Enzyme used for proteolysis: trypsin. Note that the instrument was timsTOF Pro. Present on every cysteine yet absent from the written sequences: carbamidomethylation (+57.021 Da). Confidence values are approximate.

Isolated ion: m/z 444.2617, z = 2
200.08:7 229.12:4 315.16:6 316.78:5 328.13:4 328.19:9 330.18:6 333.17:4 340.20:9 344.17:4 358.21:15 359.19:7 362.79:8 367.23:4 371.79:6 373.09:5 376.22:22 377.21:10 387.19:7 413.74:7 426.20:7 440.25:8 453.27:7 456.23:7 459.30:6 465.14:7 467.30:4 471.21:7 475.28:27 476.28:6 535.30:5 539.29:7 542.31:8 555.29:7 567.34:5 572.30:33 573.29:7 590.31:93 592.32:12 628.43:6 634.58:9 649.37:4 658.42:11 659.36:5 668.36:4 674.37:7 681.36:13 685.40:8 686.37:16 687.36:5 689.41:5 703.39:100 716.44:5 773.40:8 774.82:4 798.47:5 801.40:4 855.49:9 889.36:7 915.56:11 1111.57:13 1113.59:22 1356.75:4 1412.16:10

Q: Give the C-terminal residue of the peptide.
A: The residue is lysine (K).

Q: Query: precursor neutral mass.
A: Multiplying (m/z − 1.00728) by 2 gives a neutral mass of 886.509 Da.

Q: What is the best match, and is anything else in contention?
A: ALIDVQTK
P(correct): 0.99

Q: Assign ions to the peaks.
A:
int. IDV 328.19
y3-H2O 358.21
y3-NH3 359.19
y3 376.22
y4 475.28
y5-H2O 572.30
y5-NH3 573.29
y5 590.31
y6-H2O 685.40
y6-NH3 686.37
y6 703.39
y7-H2O 798.47

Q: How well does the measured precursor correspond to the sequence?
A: -4.0 ppm, based on a calculated m/z of 444.2635.

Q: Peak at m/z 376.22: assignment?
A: m/z 376.22 is assigned as y3, that is, the last 3 residues (QTK), charge 1+.